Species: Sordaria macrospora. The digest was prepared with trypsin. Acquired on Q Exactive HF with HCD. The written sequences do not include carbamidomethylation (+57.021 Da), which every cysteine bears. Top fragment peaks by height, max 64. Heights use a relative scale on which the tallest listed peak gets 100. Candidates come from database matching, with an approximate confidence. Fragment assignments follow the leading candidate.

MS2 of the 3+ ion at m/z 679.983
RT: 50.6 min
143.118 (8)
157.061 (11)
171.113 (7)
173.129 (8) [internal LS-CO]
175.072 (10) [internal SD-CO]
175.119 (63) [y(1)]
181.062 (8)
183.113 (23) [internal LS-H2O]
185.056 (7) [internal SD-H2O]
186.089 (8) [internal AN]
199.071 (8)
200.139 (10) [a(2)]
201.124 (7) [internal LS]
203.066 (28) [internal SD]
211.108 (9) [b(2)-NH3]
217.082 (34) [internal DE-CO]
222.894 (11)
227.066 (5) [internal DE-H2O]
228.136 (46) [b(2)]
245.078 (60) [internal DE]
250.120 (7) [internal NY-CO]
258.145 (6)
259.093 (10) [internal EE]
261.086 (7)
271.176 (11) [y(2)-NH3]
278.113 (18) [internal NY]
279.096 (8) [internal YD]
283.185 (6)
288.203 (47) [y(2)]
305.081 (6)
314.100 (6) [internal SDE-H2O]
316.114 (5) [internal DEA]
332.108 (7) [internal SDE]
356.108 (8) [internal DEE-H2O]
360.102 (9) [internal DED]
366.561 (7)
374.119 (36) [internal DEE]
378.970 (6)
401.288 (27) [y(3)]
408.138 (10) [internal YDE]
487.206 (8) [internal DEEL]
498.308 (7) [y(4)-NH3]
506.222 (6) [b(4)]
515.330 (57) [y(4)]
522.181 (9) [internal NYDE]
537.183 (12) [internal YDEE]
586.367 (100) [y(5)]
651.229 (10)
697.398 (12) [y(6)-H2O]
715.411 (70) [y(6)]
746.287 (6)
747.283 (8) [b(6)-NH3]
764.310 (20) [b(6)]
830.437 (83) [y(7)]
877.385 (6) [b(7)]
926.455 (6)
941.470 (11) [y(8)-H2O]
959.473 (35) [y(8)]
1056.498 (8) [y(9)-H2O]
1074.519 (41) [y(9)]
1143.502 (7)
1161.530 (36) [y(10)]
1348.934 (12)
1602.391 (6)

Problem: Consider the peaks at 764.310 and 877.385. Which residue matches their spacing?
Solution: With a residue mass of 113.084, leucine or isoleucine (L/I) matches the gap of 113.075.

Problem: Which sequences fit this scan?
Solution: INYDEELSDEDEANILR
Conf.: 99%

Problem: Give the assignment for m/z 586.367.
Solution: The ion observed at m/z 586.367 is y(5). It represents the last 5 residues (ANILR), charge 1+.

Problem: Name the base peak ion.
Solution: Ion: y(5). m/z: 586.367. Corresponds to the last 5 residues (ANILR), charge 1+.